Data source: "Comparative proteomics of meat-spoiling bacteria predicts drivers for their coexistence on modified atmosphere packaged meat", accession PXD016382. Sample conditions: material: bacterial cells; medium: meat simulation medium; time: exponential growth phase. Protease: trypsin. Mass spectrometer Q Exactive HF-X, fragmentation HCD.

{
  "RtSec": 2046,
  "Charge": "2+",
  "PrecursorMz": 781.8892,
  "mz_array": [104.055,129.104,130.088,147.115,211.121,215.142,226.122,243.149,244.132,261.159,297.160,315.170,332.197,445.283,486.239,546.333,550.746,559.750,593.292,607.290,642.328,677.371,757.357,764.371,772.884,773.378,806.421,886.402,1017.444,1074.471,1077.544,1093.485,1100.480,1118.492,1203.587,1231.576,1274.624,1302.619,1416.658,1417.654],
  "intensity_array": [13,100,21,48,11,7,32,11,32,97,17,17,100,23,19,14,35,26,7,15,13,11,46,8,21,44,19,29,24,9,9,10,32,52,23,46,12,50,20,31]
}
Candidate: AREEGVDEMTIANK
Probability correct: 0.99
Other possibilities: none
Modifications: none
Formula: C63H107N19O25S
Mass error: +14.9 ppm
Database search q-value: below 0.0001
Measured neutral mass: 1561.764 Da
Order taken from the database: A1-E4, G5-V6
Fragment matches:
Imm-M	104.055
y1-H2O	129.104
y1-NH3	130.088
y1	147.115
b2-NH3	211.121
internal TI	215.142
y2-H2O	243.149
y2-NH3	244.132
y2	261.159
y3-NH3	315.170
y3	332.197
y4	445.283
b4	486.239
y5	546.333
b10-H2O^2	550.746
b10^2	559.750
b11-H2O^2	607.290
b6	642.328
y6	677.371
b7	757.357
precursor-H2O^2	772.884
precursor-NH3^2	773.378
y7	806.421
b8	886.402
b9	1017.444
y10	1077.544
b10-H2O	1100.480
b10	1118.492
a11	1203.587
b11	1231.576
a12	1274.624
b12	1302.619
b13	1416.658
b13 isotope	1417.654